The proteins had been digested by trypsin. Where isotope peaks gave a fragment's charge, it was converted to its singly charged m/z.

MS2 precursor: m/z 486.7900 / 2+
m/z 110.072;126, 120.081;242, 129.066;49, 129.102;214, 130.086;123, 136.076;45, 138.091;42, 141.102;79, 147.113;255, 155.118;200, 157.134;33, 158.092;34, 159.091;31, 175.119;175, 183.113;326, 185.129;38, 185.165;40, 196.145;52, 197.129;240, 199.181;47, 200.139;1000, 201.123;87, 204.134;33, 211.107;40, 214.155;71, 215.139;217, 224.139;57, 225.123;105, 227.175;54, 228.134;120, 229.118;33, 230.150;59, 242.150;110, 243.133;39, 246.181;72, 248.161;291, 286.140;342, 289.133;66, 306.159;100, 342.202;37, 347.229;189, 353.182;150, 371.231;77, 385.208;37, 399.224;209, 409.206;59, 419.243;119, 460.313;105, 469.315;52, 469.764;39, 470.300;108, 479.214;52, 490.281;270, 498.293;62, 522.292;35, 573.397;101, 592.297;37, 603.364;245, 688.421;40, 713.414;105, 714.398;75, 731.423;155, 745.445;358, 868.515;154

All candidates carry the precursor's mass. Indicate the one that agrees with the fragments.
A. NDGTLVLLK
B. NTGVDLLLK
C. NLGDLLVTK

Pick C, NLGDLLVTK.

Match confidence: 99%
Matched peaks: y1-H2O 129.102, y1-NH3 130.086, y1 147.113, a2 200.139, b2-NH3 211.107, b2 228.134, y2-H2O 230.150, y2 248.161, LGD internal 286.140, DLL internal 342.202, y3 347.229, LGDL internal 399.224, y4 460.313, y5 573.397, y6 688.421, y7 745.445